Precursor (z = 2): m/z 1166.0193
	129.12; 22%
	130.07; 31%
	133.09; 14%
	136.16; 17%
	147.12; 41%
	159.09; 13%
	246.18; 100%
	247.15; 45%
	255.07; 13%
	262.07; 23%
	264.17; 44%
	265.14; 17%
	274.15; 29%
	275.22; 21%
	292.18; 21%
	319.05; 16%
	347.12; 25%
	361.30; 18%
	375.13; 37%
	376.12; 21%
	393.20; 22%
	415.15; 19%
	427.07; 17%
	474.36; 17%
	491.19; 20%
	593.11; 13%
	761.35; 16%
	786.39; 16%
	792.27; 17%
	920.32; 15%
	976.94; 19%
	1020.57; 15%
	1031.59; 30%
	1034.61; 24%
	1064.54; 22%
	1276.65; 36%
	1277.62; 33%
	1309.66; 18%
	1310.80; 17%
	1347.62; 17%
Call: QYTC(+57.02)GEAPDYDRSQWLDVK
Assignment confidence: high
Modifications: carbamidomethylation on C4
Formula: C101H147N27O35S
Error: -1.4 ppm
Backbone bonds with an ion: 9 of 18
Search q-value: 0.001
Protein: Glutathione S-transferase Mu 5 (Gstm5, Q9Z1B2)
Organism: Rattus norvegicus
Neutral mass: 2330.024 Da
Order not fixed by the main ion series: Q1-Y2, C4-A7, P8-D9, Y10-D11, R12-W15
What each peak is: 129.12 y1-H2O, 130.07 y1-NH3, 136.16 imm. Y, 147.12 y1, 159.09 imm. W, 246.18 y2, 264.17 a2, 274.15 b2-H2O, 292.18 b2, 361.30 y3, 375.13 b3-H2O, 393.20 b3, 474.36 y4, 593.11 b5-NH3, 761.35 y12++, 792.27 b7-H2O, 1020.57 y17++, 1031.59 y8, 1309.66 y10, 1310.80 y10 M+1

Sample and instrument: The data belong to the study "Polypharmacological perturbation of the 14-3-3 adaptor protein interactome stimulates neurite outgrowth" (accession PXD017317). Origin (species): Rattus norvegicus. The sample: material: cortical neuron lysate; time: 7 days in vitro; extract: GST-14-3-3 epsilon pull-down. The digestion used trypsin. The instrument in this experiment was Orbitrap Fusion. Expect fragment mass errors of up to 0.5 m/z.